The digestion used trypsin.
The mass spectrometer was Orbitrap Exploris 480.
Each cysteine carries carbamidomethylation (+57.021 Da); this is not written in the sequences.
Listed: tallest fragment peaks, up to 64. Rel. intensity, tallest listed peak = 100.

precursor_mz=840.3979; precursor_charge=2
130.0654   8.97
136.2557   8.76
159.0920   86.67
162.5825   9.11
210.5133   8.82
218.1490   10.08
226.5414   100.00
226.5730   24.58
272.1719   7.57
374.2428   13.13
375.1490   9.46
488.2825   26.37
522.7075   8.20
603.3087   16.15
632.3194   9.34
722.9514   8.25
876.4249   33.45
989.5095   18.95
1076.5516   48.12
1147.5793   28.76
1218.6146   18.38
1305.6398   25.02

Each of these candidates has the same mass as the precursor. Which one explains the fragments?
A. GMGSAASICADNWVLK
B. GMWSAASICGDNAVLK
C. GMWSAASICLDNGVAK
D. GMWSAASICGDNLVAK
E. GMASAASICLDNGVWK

Option: C; peptide: GMWSAASICLDNGVAK. Matched b and y ions: 1 for A, 7 for B, 10 for C, 8 for D and 0 for E.

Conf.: 99%
What each peak is:
159.0920  Imm-W
218.1490  y2
374.2428  y4
375.1490  b3
488.2825  y5
603.3087  y6
876.4249  y8
989.5095  y9
1147.5793  y11
1218.6146  y12
1305.6398  y13